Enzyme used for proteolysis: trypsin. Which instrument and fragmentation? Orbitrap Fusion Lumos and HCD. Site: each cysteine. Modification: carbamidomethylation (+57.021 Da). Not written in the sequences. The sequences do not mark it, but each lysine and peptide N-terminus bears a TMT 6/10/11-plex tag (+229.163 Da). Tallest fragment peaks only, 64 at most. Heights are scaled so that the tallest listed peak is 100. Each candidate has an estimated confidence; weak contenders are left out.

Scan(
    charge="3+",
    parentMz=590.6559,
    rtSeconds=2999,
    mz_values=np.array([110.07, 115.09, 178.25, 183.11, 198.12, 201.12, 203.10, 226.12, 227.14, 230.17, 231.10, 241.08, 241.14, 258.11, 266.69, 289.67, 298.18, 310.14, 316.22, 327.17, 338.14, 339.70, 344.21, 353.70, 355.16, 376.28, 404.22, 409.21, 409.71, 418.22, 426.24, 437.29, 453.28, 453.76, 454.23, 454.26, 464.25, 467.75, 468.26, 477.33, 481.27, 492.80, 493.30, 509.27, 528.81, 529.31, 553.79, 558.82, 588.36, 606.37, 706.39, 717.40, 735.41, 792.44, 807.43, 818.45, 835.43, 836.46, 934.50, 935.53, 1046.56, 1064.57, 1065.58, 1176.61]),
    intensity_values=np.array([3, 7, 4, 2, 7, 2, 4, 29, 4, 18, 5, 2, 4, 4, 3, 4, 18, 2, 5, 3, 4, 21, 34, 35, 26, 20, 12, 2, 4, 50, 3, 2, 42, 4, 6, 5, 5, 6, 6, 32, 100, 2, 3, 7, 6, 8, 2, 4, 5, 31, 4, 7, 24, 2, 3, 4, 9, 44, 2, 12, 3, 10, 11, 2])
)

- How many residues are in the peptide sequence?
  Its length is 11 residues.

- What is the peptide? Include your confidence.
  #1 NHPQEVTEETK: confident

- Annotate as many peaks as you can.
  y1+ (376.28); y2+ (477.33); y3+ (606.37); y4+ (735.41); y5+ (836.46); y6+ (935.53); y7+ (1064.57); b1+ (344.21); b2+ (481.27); b2++ (241.14); b3++ (289.67); b4+ (706.39); b4++ (353.70); b5+ (835.43); b5++ (418.22); b6+ (934.50); b6++ (467.75); y3-H2O+ (588.36); y4-H2O+ (717.40); y5-H2O+ (818.45); y7-H2O+ (1046.56); b2-NH3+ (464.25); b5-H2O++ (409.21); b5-NH3++ (409.71); b7-H2O++ (509.27); a1+ (316.22); a2+ (453.28); a5+ (807.43); int. VT-H2O (183.11); int. PQ-CO (198.12); int. VT (201.12); int. TE-CO (203.10); int. PQ (226.12); int. TE (231.10); int. QE (258.11); int. PQE (355.16); int. PQEV (454.23); immonium H (110.07); intact tag (230.17); b6++ 13C (468.26); y7+ 13C (1065.58)

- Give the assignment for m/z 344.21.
  Peak at m/z 344.21, assigned b1+: the first residue (N), charge 1+.

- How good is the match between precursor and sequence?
  A theoretical m/z of 590.6527 puts the error at +5.5 ppm.